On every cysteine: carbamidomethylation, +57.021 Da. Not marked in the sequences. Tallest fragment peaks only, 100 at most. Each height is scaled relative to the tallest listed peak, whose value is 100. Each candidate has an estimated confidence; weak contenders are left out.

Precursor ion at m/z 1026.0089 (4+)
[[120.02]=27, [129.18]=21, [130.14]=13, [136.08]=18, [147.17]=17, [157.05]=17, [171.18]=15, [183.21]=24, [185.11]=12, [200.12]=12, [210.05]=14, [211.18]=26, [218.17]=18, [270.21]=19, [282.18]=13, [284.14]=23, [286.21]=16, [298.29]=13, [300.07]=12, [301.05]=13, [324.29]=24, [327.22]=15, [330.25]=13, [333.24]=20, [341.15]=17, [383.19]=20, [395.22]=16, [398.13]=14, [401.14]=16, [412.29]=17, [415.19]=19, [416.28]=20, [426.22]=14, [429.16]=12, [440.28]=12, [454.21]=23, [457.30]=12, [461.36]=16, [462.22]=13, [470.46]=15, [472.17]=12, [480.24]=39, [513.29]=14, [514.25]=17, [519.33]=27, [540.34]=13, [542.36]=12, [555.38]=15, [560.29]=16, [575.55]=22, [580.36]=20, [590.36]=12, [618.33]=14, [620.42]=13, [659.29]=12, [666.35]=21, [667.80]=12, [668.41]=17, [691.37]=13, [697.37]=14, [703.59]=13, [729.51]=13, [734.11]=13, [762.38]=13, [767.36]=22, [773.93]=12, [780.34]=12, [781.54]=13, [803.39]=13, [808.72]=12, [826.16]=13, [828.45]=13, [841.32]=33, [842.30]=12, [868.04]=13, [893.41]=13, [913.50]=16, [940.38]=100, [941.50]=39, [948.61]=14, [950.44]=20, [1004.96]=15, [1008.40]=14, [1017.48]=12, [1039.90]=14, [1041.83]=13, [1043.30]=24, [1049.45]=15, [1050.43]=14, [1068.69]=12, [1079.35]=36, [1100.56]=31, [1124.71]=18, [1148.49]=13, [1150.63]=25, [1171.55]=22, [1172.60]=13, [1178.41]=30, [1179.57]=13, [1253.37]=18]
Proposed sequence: HSGQTWSGVPIIAANMDTVGTFEM(+15.99)AQALAGFDILTAVHK
Chance of being right: 85%
Other contenders: HSGQTWSGVPIIAANM(+15.99)DTVGTFEMAQALAGFDILTAVHK (10%)
Modified residues: oxidation on M24
Theoretical neutral mass: 4100.0136 Da
Mass error: -1.7 ppm
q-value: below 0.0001
Order not shown by the fragments: H1-G8, I11-A13, A14-V19, T21-L28, G30-D32
Assignments (best match): 147.17 = y1 | 284.14 = y2 | 383.19 = y3 | 454.21 = y4 | 555.38 = y5 | 668.41 = y6 | 781.54 = y7 | 1100.56 = y10 | 1171.55 = y11 | 1039.90 = y19²⁺ | 1068.69 = y20²⁺ | 841.32 = b8 | 940.38 = b9 | 519.33 = b10²⁺ | 667.80 = b13²⁺ | 120.02 = imm(F) | 842.30 = b8+i | 941.50 = b9+i | 1172.60 = y11+i

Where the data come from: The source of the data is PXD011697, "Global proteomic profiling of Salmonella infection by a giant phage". This one is from Salmonella phage SPN3US. Recorded for this sample: material: cells; medium: M9CA medium with glucose. The sample was digested using trypsin. Source instrument: Orbitrap Fusion Lumos. MS2 resolution: low (0.5 m/z tolerance).